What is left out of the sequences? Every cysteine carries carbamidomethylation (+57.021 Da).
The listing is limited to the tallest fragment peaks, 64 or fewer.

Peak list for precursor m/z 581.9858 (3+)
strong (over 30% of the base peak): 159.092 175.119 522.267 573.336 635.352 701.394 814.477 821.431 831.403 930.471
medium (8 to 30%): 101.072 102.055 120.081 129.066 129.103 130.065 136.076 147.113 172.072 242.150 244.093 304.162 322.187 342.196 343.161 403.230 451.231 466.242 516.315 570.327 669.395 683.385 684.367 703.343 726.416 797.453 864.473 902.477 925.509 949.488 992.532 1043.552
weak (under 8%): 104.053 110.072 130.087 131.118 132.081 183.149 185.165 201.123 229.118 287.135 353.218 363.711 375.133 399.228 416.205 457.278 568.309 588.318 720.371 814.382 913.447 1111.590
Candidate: KLSQMDQVIQGLVER (99%)
Formula: C74H130N22O24S | Monoisotopic mass: 1742.9349 Da | Mass error: +0.4 ppm | Taxon: Homo sapiens | Observed mass: 1742.936 Da | Stretches of unproven order: K1-Q4
Peak annotations: y1 = 175.119 | y2 = 304.162 | y3 = 403.230 | y4 = 516.315 | y5 = 573.336 | y6 = 701.394 | y7 = 814.477 | b4 = 457.278 | b5 = 588.318 | b6 = 703.343 | b7 = 831.403 | b7++ = 416.205 | b8 = 930.471 | b9 = 1043.552 | y2-NH3 = 287.135 | y6-H2O = 683.385 | y6-NH3 = 684.367 | y6-H2O++ = 342.196 | y7-NH3 = 797.453 | y7-NH3++ = 399.228 | b7-NH3 = 814.382 | b8-NH3 = 913.447 | a8 = 902.477 | int. LS = 201.123 | int. VE = 229.118 | int. IQ = 242.150 | int. DQ = 244.093 | int. DQV = 343.161 | int. QMD = 375.133 | Q immonium = 101.072 | E immonium = 102.055 | M immonium = 104.053

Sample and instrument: Sample species: Homo sapiens. Recorded for this sample: material: bladder tissue; method: LC-MS/MS, Q Exactive HF. Peptides were generated by digestion with trypsin. Ion dissociation was performed by HCD.